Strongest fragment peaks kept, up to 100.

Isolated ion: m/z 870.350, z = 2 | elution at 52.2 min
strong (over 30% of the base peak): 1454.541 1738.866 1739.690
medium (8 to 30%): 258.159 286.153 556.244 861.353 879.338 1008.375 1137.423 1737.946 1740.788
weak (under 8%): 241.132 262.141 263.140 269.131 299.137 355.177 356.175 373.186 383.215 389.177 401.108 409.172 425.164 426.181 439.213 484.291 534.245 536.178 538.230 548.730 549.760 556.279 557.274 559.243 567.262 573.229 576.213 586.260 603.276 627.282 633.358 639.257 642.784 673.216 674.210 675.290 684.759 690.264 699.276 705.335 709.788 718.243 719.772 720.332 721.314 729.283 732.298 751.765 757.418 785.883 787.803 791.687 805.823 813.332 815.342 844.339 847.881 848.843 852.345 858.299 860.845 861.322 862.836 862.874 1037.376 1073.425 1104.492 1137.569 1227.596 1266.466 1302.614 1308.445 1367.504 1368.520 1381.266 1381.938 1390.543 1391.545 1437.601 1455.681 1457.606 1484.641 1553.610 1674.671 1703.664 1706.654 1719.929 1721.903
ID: WVSTEEEC(+57.02)YFM(+15.99)DK - very high
PTMs: carbamidomethylation on C8 and oxidation on M11; Chemical formula: C76H106N16O27S2; Calculated mass: 1738.6855 Da; Explained intensity: 42%; Stretches of unproven order: C8-Y9, D12-K13
Peak labels: 1739.690 precursor; 1454.541 y11; 258.159 a2; 879.338 y6; 1137.423 y8; 1008.375 y7; 861.353 b7; 556.244 y4; 286.153 b2; 603.276 b5; 1553.610 y12; 409.172 y3; 1073.425 y8-CH4SO; 373.186 b3; 1367.504 y10; 861.322 y6-H2O; 1266.466 y9; 1390.543 y11-CH4SO; 815.342 y6-CH4SO; 538.230 y4-H2O; 262.141 y2; 355.177 b3-H2O

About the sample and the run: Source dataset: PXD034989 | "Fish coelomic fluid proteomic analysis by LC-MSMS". Peptides were produced with trypsin as the protease. Recorded on timsTOF Pro.